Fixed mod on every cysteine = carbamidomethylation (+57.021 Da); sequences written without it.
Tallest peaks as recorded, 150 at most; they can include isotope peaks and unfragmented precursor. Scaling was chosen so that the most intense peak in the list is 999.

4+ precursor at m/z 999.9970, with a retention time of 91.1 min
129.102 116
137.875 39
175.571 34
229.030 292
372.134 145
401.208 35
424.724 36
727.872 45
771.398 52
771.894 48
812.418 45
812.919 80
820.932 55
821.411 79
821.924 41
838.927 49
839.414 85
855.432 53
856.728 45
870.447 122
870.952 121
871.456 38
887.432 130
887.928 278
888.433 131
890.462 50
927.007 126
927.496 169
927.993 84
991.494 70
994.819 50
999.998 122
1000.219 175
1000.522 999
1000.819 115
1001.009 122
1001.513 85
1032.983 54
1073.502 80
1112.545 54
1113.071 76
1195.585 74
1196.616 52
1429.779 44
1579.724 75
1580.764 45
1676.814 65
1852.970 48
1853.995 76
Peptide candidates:
- KETVKPVEVEEGESVVLPCNPPPSAEPLRIYWM[+15.9949]NS | 60%
- something unlisted | 40%
Measured neutral mass: 3995.959 Da
Annotated peaks:
ion	m/z
y(9)	1195.585
y(13)	1579.724
y(14)	1676.814
y(15)²⁺	887.432
b(13)²⁺	727.872
b(14)²⁺	771.398
b(15)²⁺	820.932
b(16)²⁺	870.447
b(17)	1852.970
b(17)²⁺	927.007
b(20)²⁺	1112.545
y(15)-CH4SO²⁺	855.432
b(15)-NH3²⁺	812.418
prec⁴⁺	999.998
int PCN	372.134
b(14)²⁺ iso1	771.894
b(15)-NH3²⁺ iso1	812.919
b(16)²⁺ iso1	870.952
b(16)²⁺ iso2	871.456

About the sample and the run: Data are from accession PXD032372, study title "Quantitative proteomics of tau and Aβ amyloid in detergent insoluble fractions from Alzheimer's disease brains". This one is from Homo sapiens. Sample conditions: material: frontal cortex; clinical group: Alzheimer's disease. Protease for the digest: Lys-N. Instrument = Orbitrap Eclipse; fragmentation = HCD.